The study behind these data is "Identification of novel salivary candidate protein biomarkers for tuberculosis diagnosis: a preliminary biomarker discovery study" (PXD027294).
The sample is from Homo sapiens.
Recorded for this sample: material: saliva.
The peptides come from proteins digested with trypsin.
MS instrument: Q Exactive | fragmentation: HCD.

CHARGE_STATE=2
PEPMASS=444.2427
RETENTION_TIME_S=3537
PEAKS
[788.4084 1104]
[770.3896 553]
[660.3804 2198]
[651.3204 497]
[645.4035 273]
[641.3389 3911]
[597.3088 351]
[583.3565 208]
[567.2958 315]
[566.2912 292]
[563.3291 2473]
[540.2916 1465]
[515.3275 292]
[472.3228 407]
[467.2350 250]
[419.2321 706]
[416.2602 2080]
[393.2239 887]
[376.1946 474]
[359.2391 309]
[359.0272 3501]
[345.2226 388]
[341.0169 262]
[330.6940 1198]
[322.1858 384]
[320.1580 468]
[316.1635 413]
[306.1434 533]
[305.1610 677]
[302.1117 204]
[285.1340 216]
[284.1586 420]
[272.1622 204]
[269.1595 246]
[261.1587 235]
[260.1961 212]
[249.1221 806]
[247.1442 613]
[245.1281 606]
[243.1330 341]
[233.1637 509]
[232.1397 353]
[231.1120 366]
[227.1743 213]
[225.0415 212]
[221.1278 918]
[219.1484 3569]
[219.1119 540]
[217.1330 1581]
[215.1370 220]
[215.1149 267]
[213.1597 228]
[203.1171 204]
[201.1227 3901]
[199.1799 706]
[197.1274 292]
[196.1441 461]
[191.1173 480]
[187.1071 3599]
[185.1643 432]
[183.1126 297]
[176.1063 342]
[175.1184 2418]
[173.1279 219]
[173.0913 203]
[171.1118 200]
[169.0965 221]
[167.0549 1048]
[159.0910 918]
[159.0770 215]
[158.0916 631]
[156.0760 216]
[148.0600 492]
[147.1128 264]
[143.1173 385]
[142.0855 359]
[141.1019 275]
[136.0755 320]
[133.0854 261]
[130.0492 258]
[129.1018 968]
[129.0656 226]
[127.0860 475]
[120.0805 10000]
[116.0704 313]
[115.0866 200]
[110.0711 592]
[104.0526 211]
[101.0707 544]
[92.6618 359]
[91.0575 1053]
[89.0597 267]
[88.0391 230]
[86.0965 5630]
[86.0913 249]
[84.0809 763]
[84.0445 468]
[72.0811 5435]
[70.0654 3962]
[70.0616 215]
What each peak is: 175.1184 (y1 +R), 322.1858 (y2 +F), 393.2239 (y3 +A), 540.2916 (y4 +F), 641.3389 (y5 +T), 788.4084 (y6 +F), 247.1442 (b2 +VF), 566.2912 (b5 +TFA), 158.0916 (y1-NH3), 305.1610 (y2-NH3), 376.1946 (y3-NH3), 770.3896 (y6-H2O), 219.1484 (a2), 320.1580 (internal TFA), 72.0811 (V immonium), 120.0805 (F immonium)
Best match: VFTFAFR
P(correct): 99%
Not ruled out: none found
Molecular formula: C45H62N10O9; Precursor error: +0.8 ppm; Precursor neutral mass: 886.471 Da; Termini: one end was not made by the enzyme; Residues whose order the peaks leave open: none